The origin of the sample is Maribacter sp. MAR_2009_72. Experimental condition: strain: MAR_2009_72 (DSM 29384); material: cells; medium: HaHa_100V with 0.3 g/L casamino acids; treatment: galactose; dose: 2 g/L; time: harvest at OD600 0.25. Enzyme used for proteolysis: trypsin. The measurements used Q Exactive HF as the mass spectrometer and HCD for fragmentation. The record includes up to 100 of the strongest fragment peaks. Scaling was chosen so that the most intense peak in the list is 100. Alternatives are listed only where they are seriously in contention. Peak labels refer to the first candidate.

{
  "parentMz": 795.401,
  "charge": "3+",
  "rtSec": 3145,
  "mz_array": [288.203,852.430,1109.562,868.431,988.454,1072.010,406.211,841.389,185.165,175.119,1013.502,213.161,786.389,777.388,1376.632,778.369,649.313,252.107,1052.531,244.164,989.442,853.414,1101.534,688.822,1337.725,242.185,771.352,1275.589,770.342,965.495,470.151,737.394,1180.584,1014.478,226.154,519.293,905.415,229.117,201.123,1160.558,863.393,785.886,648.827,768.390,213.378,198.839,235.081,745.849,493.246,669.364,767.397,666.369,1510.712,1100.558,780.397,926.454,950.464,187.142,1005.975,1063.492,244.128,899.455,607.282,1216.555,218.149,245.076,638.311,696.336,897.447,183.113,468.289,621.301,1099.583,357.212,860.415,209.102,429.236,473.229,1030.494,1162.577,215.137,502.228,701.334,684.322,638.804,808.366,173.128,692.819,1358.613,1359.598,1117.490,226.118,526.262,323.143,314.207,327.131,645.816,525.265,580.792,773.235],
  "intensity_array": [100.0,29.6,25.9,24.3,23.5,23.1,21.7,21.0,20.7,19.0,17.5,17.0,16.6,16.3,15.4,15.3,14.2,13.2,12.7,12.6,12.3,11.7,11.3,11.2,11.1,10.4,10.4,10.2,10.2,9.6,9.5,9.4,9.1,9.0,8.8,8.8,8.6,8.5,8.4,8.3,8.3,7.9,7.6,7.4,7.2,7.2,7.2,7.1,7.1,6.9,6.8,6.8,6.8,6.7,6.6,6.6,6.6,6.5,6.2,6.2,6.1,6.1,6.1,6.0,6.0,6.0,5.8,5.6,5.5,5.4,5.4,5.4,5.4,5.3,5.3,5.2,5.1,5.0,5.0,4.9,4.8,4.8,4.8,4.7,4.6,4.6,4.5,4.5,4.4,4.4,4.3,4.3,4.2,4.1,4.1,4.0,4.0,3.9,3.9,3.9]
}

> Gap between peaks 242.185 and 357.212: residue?
The spacing comes out at 115.027. That corresponds to aspartate (D), residue mass 115.027.

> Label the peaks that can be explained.
218.149 y2 +AK; 406.211 y4 +GM; 519.293 y5 +I; 666.369 y6 +F; 737.394 y7 +A; 852.430 y8 +D; 965.495 y9 +I; 1052.531 y10 +S; 1109.562 y11 +G; 1180.584 y12 +A; 1510.712 y15 +SEN; 868.431 y17^2 +PK; 1014.478 y19^2 +EY; 1072.010 y20^2 +D; 242.185 b2 +IK; 357.212 b3 +D; 649.313 b5 +EY; 1275.589 b11; 638.311 b11^2; 201.123 y2-NH3; 1162.577 y12-H2O; 1005.975 y19-NH3^2; 1063.492 y20-NH3^2; 701.334 b13-H2O^2

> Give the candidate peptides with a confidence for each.
- IKDEYPKSENAGSIDAFIGMAK 0.99

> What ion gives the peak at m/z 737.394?
Peak m/z 737.394 -> y7: the last 7 residues (AFIGMAK), charge 1+.

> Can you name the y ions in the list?
y2, y4, y5, y6, y7, y8, y9, y10, y11, y12, y15, y17, y19 and y20.